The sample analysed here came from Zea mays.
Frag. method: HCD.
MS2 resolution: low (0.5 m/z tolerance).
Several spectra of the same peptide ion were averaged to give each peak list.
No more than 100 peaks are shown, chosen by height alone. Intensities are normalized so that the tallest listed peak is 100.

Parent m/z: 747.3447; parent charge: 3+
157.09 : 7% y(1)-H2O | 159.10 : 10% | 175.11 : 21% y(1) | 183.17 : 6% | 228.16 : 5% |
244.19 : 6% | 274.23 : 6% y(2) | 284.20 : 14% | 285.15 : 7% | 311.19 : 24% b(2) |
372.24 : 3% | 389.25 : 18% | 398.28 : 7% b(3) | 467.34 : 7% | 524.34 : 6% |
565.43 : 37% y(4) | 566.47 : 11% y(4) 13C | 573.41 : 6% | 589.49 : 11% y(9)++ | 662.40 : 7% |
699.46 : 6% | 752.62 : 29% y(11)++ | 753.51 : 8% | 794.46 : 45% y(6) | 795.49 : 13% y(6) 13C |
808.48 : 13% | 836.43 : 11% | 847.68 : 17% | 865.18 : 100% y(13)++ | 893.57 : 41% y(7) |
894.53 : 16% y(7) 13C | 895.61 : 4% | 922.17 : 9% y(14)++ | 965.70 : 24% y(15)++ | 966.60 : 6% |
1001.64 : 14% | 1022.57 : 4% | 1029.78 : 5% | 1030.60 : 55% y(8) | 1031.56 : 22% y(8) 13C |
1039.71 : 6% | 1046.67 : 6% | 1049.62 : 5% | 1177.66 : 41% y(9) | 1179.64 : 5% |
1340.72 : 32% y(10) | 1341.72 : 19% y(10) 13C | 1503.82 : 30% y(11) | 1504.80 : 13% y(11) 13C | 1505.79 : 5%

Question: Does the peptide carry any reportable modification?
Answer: None.

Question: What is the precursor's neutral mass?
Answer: Taking the proton mass 1.00728 off the m/z and then multiplying by 3 gives 2239.012 Da.

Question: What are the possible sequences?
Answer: YFSNPQYYFHVNDQYVR
Certainty: very high

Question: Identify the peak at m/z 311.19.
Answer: For m/z 311.19, the assignment is b(2): the first 2 residues (YF), charge 1+.

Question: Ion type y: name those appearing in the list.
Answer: y1, y2, y4, y6, y7, y8, y9, y10, y11, y13, y14 and y15.